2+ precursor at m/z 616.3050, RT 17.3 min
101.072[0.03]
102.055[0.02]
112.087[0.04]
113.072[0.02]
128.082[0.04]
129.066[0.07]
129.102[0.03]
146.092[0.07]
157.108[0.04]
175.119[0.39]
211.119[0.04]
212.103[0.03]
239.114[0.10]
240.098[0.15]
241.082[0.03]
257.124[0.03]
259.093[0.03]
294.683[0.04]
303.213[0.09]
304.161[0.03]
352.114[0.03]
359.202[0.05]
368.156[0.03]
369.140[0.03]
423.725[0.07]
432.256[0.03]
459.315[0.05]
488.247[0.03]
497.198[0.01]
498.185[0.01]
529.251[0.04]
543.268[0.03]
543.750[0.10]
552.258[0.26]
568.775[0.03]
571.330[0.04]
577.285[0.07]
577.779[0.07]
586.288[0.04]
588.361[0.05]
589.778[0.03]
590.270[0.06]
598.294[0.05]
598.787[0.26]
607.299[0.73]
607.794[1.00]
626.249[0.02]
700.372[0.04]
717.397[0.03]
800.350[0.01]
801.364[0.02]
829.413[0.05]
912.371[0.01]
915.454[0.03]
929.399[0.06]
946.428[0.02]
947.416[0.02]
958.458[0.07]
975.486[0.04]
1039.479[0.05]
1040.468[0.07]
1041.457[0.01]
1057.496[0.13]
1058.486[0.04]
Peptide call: QQEEEERKR (very strong, 99%)
Mods: none
Monoisotopic mass: 1230.5953 Da
Mass error: +0.1 ppm
What each peak is:
- 175.12: y1
- 303.21: y2
- 459.32: y3
- 588.36: y4
- 294.68: y4++
- 717.40: y5
- 359.20: y5++
- 423.73: y6++
- 975.49: y7
- 488.25: y7++
- 257.12: b2
- 929.40: b7
- 1057.50: b8
- 529.25: b8++
- 157.11: y1-H2O
- 571.33: y4-NH3
- 700.37: y5-NH3
- 829.41: y6-NH3
- 958.46: y7-NH3
- 543.27: y8-H2O++
- 239.11: b2-H2O
- 240.10: b2-NH3
- 368.16: b3-H2O
- 369.14: b3-NH3
- 497.20: b4-H2O
- 498.19: b4-NH3
- 626.25: b5-H2O
- 912.37: b7-NH3
- 1039.48: b8-H2O
- 1040.47: b8-NH3
- 101.07: a1
- 607.30: precursor-H2O++
- 607.79: precursor-NH3++
- 241.08: internal-EE-H2O
- 259.09: internal-EE
- 102.06: immonium E
- 112.09: immonium R-NH3

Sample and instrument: The sample was prepared from Homo sapiens. Experimental condition: run type: fraction series; material: kidney cortex biopsy, pooled; fraction: gel slice 04. The protease here was trypsin. For these measurements the instrument was Q Exactive HF.